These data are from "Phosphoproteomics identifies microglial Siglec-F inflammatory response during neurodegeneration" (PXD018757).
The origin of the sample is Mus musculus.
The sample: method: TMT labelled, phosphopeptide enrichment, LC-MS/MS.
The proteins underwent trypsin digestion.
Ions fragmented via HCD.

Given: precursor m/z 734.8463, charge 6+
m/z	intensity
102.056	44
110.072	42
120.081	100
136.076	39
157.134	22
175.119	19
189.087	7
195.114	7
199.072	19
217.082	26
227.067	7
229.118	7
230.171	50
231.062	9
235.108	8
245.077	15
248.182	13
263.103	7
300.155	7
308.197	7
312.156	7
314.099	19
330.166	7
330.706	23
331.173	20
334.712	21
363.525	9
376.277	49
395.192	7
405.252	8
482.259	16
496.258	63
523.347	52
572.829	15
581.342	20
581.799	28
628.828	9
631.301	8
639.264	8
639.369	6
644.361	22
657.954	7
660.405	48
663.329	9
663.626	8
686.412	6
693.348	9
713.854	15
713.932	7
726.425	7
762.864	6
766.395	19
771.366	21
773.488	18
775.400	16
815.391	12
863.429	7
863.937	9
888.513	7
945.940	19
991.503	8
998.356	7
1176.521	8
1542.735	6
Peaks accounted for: 376.277 y1 +K[+229.1629]; 523.347 y2 +F; 660.405 y3 +H; 330.706 y3++; 773.488 y4 +L; 888.513 y5 +D; 581.799 y7++ +NC[+57.0215]; 663.329 y8++ +Y; 713.854 y9++ +T; 771.366 y10++ +D; 766.395 b4; 991.503 b6 +PQ; 496.258 b6++; 331.173 b6+++; 363.525 b7+++ +P; 628.828 b9++ +PA; 693.348 b10++ +E; 815.391 b12++ +ED; 663.626 b15+++ +EDD; 762.864 y10-NH3++; 334.712 b4-H3PO4++; 644.361 b10-H3PO4++; 945.940 b15-H3PO4++; 189.087 int DT-CO; 195.114 int PP; 199.072 int DT-H2O; 217.082 int DT; 227.067 int ED-H2O; 229.118 int ID; 231.062 int DD; 235.108 int DF-CO; 245.077 int ED; 263.103 int DF; 300.155 int AID; 312.156 int DTL-H2O; 330.166 int DTL; 395.192 int PPAE; 639.264 int PPAEED; 102.056 immonium E; 110.072 immonium H; 120.081 immonium F; 136.076 immonium Y; 230.171 whole tag
Rank 1: [+229.1629]-RGRS[+79.9663]PQPPAEEDEDDFDDTLVAIDTYNC[+57.0215]DLHFK[+229.1629]
Match confidence: almost certain, 99%
Alternatives: nothing close
Modifications: a TMT 6/10/11-plex tag on the N-terminus, phosphorylation on S4, carbamidomethylation on C28 and a TMT 6/10/11-plex tag on K33
Elemental formula: C181[13C]8H286N47[15N]2O68PS
Theoretical neutral mass: 4403.0095 Da
Precursor error: +5.6 ppm
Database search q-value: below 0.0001
Protein: Heterogeneous nuclear ribonucleoprotein U-like protein 1 (Hnrnpul1, Q8VDM6)
Organism: Mus musculus